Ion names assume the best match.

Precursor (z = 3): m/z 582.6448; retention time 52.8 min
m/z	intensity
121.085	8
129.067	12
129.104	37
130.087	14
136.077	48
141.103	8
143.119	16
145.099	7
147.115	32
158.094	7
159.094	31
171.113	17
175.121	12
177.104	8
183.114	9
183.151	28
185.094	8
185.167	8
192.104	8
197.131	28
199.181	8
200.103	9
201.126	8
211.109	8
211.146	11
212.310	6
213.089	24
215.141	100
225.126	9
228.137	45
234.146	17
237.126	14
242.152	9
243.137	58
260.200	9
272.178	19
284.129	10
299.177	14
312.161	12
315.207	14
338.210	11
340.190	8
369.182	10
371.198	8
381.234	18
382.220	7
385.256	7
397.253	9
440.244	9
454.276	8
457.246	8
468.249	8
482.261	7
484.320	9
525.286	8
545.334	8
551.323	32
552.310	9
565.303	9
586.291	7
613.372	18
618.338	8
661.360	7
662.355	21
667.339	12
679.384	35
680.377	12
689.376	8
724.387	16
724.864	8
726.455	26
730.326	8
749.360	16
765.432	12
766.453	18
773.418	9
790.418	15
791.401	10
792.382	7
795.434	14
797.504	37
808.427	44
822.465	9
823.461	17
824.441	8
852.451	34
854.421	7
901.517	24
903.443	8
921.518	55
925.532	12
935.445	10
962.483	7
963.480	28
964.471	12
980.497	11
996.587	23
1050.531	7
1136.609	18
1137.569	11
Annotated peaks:
mz,ion
147.12,y_1 +K
260.20,y_2 +L
397.25,y_3 +H
795.43,y_6 +PDW
852.45,y_7 +G
980.50,y_8 +Q
1136.61,y_10 +GV
618.34,y_11++ +V
724.39,y_13++ +PD
228.14,b_2 +IN
299.18,b_3 +A
667.34,b_7
129.10,y_1-H2O
130.09,y_1-NH3
962.48,y_8-H2O
963.48,y_8-NH3
211.11,b_2-NH3
791.40,b_15-H2O++
159.09,imm. W
Possible sequences:
- INAPDVGVQGPDWHLK	high, 99%
Calculated mass: 1744.8897 Da
Precursor error: +13.1 ppm
Explained intensity: 22%
Bond coverage: 11 of 15
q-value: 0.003
From protein: Neuroblast differentiation-associated protein AHNAK (AHNAK, Q09666)
Location: 2622-2637
Taxon: Homo sapiens
Precursor neutral mass: 1744.913 Da
Specificity: one end was not made by the enzyme
Order not shown by the fragments: I1-N2, P4-D5, P11-W13

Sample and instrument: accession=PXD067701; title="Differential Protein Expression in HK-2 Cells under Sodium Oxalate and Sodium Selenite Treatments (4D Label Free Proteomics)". Sample source (organism): Homo sapiens. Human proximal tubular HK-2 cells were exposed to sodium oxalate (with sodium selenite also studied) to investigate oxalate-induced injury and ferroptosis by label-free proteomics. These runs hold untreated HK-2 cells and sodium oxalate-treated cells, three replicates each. Sample conditions: strain: HK-2; material: cells. Digestion: trypsin. Acquired on Q Exactive with HCD.